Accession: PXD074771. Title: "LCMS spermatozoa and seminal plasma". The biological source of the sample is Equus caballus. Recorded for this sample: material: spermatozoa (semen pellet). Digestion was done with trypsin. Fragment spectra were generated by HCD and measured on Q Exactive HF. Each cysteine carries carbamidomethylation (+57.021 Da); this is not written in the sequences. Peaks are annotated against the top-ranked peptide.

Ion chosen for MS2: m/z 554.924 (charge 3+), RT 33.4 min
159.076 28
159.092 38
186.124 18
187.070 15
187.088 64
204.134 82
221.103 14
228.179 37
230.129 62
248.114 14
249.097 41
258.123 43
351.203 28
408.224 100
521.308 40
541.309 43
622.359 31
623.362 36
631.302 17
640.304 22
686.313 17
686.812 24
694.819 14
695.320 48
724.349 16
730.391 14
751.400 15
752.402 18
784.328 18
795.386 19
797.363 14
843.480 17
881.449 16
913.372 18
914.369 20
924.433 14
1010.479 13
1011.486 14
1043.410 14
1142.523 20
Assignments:
204.134,y2
351.203,y3
408.224,y4
521.308,y5
622.359,y6
751.400,y7
258.123,b2
186.124,y2-H2O
230.129,a2
159.092,immonium W
Candidates:
#1 AWQHMEEETLGFGK (99%)
Modifications: none; Chemical formula: C74H107N19O23S; Share of listed intensity explained: 40%; Bonds covered: 7 of 13; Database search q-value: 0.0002; Source protein: Acrosin-binding protein (ACRBP, A0A9L0R2I4); Location: 478-491; Protein's organism: Equus caballus; Neutral mass: 1661.750 Da